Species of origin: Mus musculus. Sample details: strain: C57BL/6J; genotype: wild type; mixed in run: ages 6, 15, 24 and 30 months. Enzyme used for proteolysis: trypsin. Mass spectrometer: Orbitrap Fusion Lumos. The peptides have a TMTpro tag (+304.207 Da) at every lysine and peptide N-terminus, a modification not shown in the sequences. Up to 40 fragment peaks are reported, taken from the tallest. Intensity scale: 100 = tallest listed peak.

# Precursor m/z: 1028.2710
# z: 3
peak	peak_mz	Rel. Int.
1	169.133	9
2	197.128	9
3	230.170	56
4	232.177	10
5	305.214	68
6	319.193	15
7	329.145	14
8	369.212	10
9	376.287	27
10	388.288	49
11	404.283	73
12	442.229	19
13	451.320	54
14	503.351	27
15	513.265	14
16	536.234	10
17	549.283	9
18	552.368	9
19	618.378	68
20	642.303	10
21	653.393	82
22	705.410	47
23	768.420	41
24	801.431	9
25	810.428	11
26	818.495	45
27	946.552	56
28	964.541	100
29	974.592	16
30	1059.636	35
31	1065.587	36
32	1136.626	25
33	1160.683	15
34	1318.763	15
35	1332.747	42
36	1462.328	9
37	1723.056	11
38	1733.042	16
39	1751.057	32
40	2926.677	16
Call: VVDSLQLTGTKPVATPVDW(ox)K
Estimated probability: 0.90
Modifications: oxidation on W19
Error: +0.5 ppm
Bond coverage: 16 of 19
Source protein: Peroxiredoxin-6 (Prdx6, O08709)
Residues: 163-182
Precursor neutral mass: 3081.791 Da
Residues whose order the peaks leave open: G9-T10, P12-V13, P16-V17
What each peak is: y1 +K 451.32, y2 +W(ox) 653.39, y3 +D 768.42, y5 +PV 964.54, y6 +T 1065.59, y7 +A 1136.63, y9 +PV 1332.75, b1 +V 404.28, b2 +V 503.35, b3 +D 618.38, b4 +S 705.41, b5 +L 818.50, b6 +Q 946.55, b7 +L 1059.64, b8 +T 1160.68, b10 +GT 1318.76, b11 +K 1751.06, b11-H2O 1733.04, a1 376.29, a11 1723.06, int. PV-CO 169.13, int. PV 197.13, int. PVAT 369.21, tag ion 305.21